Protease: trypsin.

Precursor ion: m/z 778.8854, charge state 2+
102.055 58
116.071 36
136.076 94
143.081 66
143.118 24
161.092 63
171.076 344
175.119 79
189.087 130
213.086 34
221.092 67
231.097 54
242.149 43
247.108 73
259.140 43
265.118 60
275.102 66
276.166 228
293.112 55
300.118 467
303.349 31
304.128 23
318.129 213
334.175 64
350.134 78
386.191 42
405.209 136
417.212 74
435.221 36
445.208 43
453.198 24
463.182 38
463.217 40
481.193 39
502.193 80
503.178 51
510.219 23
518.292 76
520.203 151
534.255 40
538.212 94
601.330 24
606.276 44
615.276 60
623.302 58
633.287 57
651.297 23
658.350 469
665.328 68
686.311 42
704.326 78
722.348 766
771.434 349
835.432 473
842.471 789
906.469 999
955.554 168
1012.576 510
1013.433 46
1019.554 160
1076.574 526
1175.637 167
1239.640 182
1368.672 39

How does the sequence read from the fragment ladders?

The precursor's neutral mass is 1555.756 Da, given m/z 778.8854 and charge 2+.

The y series goes from the C-terminus, and its starting value is water plus a proton (19.018):
y1 175.119: +156.101 = R
y2 276.166: +101.047 = T
y3 405.209: +129.043 = E
y4 518.292: +113.083 = L/I
y5 665.328: +147.036 = M(+15.99)
y? 906.469: +241.141 = a gap, perhaps L/I + Q
y? 1019.554: +113.085 = L/I
y? 1076.574: +57.020 = G
y? 1239.640: +163.066 = Y
y? 1368.672: +129.032 = E
MH+ minus the last y ion: 188.09 = a gap, perhaps S + T

b series from the N-terminal end, starting value H+ (1.007):
b2 189.087: +188.080 = a gap, perhaps G + M, or S + T
b3 318.129: +129.042 = E
b4 481.193: +163.064 = Y
b5 538.212: +57.019 = G
b6 651.297: +113.085 = L/I

What the steps support is (188.080 Da)EYGL(241.141 Da)M[Oxidation]LETR; they leave the rest open. Read L as L or I.

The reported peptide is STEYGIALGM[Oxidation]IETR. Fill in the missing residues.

188.080 Da is ST, whose residues add up to 188.080.
241.141 Da is ALG, whose residues add up to 241.143.
Peptide mass: 1555.755 Da (calculated).

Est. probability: 0.99
Ion assignments: {"102.055": "Imm-E", "136.076": "Imm-Y", "161.092": "a(2)", "171.076": "b(2)-H2O", "175.119": "y(1)", "189.087": "b(2)", "213.086": "internal-TE-H2O", "221.092": "internal-YG", "231.097": "internal-TE", "242.149": "internal-GIA", "259.140": "y(2)-NH3", "265.118": "internal-EY-CO", "275.102": "internal-EY-H2O", "276.166": "y(2)", "293.112": "internal-EY", "300.118": "b(3)-H2O", "318.129": "b(3)", "334.175": "internal-YGI", "350.134": "internal-EYG", "405.209": "y(3)", "453.198": "a(4)", "463.182": "b(4)-H2O", "463.217": "internal-EYGI", "481.193": "b(4)", "510.219": "a(5)", "518.292": "y(4)", "520.203": "b(5)-H2O", "538.212": "b(5)", "601.330": "y(5)-CH4SO", "623.302": "a(6)", "633.287": "b(6)-H2O", "651.297": "b(6)", "658.350": "y(6)-CH4SO", "665.328": "y(5)", "704.326": "b(7)-H2O", "771.434": "y(7)-CH4SO", "842.471": "y(8)-CH4SO", "906.469": "y(8)", "955.554": "y(9)-CH4SO", "1012.576": "y(10)-CH4SO", "1019.554": "y(9)", "1076.574": "y(10)", "1175.637": "y(11)-CH4SO", "1239.640": "y(11)", "1368.672": "y(12)"}